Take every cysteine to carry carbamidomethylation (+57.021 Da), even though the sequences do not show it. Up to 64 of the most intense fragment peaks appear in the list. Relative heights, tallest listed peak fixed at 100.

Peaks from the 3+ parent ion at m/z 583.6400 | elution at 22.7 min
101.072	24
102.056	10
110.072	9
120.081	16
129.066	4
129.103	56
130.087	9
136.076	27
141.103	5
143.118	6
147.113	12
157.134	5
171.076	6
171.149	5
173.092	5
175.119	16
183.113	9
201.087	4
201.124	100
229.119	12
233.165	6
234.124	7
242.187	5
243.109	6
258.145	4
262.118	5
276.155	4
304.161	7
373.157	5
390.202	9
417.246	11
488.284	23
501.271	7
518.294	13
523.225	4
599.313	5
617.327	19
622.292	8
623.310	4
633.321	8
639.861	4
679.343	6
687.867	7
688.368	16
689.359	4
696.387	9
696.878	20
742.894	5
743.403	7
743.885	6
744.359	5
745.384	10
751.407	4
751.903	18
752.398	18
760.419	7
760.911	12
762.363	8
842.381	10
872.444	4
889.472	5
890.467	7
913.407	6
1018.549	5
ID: DLQNFLKKEN[Deamidated]KNEK
Certainty: very likely
PTMs: deamidation on N10
Bonds covered: 11 of 13
Neutral mass: 1747.898 Da
Order not shown by the fragments: D1-L2, F5-L6
Fragment assignments:
101.072	24 immonium Q
102.056	10 immonium E
110.072	9 ?
120.081	16 immonium F
129.066	4 ?
129.103	56 y1-H2O
130.087	9 y1-NH3
136.076	27 ?
141.103	5 ?
143.118	6 ?
147.113	12 y1
157.134	5 ?
171.076	6 ?
171.149	5 ?
173.092	5 ?
175.119	16 ?
183.113	9 ?
201.087	4 ?
201.124	100 a2
229.119	12 b2
233.165	6 ?
234.124	7 int(NF-CO)
242.187	5 int(LK)
243.109	6 int(QN)
258.145	4 y2-H2O
262.118	5 int(NF)
276.155	4 y2
304.161	7 ?
373.157	5 ?
390.202	9 y3
417.246	11 ?
488.284	23 ?
501.271	7 y4-NH3
518.294	13 y4
523.225	4 ?
599.313	5 ?
617.327	19 ?
622.292	8 ?
623.310	4 ?
633.321	8 y5
639.861	4 y10++
679.343	6 ?
687.867	7 y11-H2O++
688.368	16 y11-NH3++
689.359	4 ?
696.387	9 ?
696.878	20 y11++
742.894	5 ?
743.403	7 ?
743.885	6 ?
744.359	5 y6-H2O
745.384	10 ?
751.407	4 ?
751.903	18 y12-H2O++
752.398	18 y12-NH3++
760.419	7 ?
760.911	12 y12++
762.363	8 y6
842.381	10 ?
872.444	4 y7-H2O
889.472	5 ?
890.467	7 y7
913.407	6 ?
1018.549	5 y8

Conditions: Sample organism: Homo sapiens. The protease here was trypsin. Frag. method: HCD.